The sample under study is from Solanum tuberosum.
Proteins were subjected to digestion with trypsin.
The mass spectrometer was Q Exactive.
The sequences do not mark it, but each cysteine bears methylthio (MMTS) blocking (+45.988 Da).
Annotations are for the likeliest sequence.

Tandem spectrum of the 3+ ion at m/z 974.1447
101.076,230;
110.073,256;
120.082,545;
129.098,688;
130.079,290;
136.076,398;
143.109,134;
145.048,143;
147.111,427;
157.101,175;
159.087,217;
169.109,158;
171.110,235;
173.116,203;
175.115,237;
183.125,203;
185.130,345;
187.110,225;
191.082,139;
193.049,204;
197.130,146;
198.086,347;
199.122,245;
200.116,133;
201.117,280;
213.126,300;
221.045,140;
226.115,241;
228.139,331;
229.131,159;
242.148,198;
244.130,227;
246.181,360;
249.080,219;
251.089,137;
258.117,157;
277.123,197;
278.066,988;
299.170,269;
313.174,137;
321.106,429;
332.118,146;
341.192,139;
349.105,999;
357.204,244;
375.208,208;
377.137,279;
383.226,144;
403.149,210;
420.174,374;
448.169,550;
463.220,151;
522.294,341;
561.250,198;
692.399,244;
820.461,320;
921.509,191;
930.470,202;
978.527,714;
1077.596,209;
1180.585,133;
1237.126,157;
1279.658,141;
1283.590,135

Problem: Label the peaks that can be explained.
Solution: 147.111 -> y1, 246.181 -> y2, 522.294 -> y4, 692.399 -> y6, 820.461 -> y8, 921.509 -> y9, 978.527 -> y10, 1077.596 -> y11, 1279.658 -> y13, 1180.585 -> y22(2+), 1237.126 -> y23(2+), 221.045 -> b2, 278.066 -> b3, 349.105 -> b4, 448.169 -> b5, 561.250 -> b6, 930.470 -> b9, 193.049 -> a2, 321.106 -> a4, 420.174 -> a5, 299.170 -> internal-GAGL, 120.082 -> imm(F)

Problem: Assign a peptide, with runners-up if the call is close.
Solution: ACGAVIVNRPDELQESDVGTGAGLFEVK
ID confidence: near certain, 99%

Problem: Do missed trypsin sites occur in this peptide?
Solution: Zero.